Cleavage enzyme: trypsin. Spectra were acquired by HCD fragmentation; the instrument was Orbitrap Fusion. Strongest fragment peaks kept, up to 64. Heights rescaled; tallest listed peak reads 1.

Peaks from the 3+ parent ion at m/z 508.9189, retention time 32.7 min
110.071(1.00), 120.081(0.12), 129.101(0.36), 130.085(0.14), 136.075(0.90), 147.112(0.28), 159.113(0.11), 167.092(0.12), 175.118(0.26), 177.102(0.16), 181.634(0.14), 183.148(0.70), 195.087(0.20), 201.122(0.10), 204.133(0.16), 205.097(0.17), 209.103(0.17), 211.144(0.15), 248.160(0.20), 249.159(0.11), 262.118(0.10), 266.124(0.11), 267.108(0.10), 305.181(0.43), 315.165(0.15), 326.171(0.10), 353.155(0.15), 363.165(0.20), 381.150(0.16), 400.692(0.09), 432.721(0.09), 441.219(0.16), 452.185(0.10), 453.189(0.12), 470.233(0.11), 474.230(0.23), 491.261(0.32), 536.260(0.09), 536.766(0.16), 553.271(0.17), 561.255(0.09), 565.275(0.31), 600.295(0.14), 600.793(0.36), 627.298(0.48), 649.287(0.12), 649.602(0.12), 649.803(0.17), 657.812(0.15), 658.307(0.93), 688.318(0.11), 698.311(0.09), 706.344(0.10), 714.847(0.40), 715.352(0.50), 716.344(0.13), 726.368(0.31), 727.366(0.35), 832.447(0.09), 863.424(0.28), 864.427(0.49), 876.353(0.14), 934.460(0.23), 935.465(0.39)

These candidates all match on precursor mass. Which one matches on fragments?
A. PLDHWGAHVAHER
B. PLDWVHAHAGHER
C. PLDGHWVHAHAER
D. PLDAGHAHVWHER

The answer is D. Ion types: b and y; matched: 7 for A, 7 for B, 6 for C and 11 for D.

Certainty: very strong
Peak labels: 110.071 -> Imm-H | 175.118 -> y1 | 183.148 -> a2 | 211.144 -> b2 | 266.124 -> int. AGH | 326.171 -> b3 | 381.150 -> int. DAGH | 441.219 -> y3 | 453.189 -> int. WHE | 536.260 -> y8^2 | 600.295 -> y10^2 | 627.298 -> y4 | 649.287 -> y11-17^2 | 657.812 -> y11^2 | 726.368 -> y5 | 863.424 -> y6 | 934.460 -> y7